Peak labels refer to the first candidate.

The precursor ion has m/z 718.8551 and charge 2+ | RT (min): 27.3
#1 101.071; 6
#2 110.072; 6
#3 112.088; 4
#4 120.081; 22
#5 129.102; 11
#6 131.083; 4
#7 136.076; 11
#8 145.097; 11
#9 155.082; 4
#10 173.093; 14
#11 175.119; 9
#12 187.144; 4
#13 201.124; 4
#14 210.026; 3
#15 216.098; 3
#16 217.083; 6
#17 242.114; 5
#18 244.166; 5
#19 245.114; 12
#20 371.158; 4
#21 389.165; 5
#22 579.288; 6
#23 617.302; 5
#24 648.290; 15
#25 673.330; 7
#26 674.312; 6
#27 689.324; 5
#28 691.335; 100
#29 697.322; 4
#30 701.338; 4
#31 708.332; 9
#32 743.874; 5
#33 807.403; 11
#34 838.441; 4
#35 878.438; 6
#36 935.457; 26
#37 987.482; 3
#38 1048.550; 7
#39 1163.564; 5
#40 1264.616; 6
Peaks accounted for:
175.12  y(1) +R
579.29  y(4) +EFQ
708.33  y(5) +E
807.40  y(6) +V
878.44  y(7) +A
935.46  y(8) +G
1048.55  y(9) +L
1163.56  y(10) +D
1264.62  y(11) +T
173.09  b(2) +TA
389.17  b(4) +TD
155.08  b(2)-H2O
371.16  b(4)-H2O
145.10  a(2)
101.07  Q immonium
112.09  R-NH3 immonium
120.08  F immonium
Potential peptides:
  TATDLGAVEEFQR (99%)
Modified residues: none; Formula: C61H97N17O23; Monoisotopic mass: 1435.6943 Da; Share of listed intensity explained: 40%; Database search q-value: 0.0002; From protein: Pyridine nucleotide-disulfide oxidoreductase domain-containing protein (TGRH88_023030, A0A7J6KHS7); Protein positions: 85-97; Taxon: Toxoplasma gondii

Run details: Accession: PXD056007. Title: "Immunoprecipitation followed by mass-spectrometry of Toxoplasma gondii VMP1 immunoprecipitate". This one is from Toxoplasma gondii RH. Experimental condition: strain: RH TIR1; material: tachyzoites grown in human foreskin fibroblasts; genotype: parental (RHTIR1); treatment: no auxin (IAA); time: 48 h post-infection; extract: anti-HA immunoprecipitate. Digested with trypsin. The instrument was Q Exactive HF, and the fragmentation method was HCD.